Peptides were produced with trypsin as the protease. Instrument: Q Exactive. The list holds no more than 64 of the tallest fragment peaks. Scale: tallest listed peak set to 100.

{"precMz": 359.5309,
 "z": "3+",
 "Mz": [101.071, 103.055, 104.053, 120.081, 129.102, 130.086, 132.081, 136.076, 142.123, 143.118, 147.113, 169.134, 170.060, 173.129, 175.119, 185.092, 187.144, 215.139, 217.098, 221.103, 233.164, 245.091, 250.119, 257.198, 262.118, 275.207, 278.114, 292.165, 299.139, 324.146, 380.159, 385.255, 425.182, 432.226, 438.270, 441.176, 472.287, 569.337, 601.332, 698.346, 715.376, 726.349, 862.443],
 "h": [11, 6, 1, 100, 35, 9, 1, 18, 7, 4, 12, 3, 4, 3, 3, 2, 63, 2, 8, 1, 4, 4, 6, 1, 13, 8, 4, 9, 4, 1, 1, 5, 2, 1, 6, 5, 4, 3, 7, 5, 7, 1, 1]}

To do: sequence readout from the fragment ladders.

The precursor ion (m/z 359.5309, charge 3+) has a neutral mass of 1075.571 Da.

y-ion ladder, read starting at the C-terminus, from H2O plus a proton (19.018):
y1 147.113: +128.095 = K
y2 275.207: +128.094 = K
y3 438.270: +163.063 = Y
y4 601.332: +163.062 = Y
y5 715.376: +114.044 = N
y6 862.443: +147.067 = F
Taking the last y ion from MH+ leaves 214.14 = a gap that fits L/I + T (order open)

That gives [214.14]FNYYKK; these steps do not settle the rest.

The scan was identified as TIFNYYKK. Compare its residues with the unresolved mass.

The gap of 214.14 is TI, calculated 214.132.
Total: 1075.570 Da calculated, 1075.571 Da from the precursor.

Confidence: almost certain
Fragment matches:
120.081	F immonium
187.144	a2
129.102	y1-H2O
136.076	Y immonium
262.118	internal FN
147.113	y1
292.165	internal YK
130.086	y1-NH3
275.207	y2
715.376	y5
601.332	y4
250.119	internal NY-CO
438.270	y3
698.346	y5-NH3
441.176	internal NYY
278.114	internal NY
215.139	b2
425.182	internal FNY
257.198	y2-H2O
862.443	y6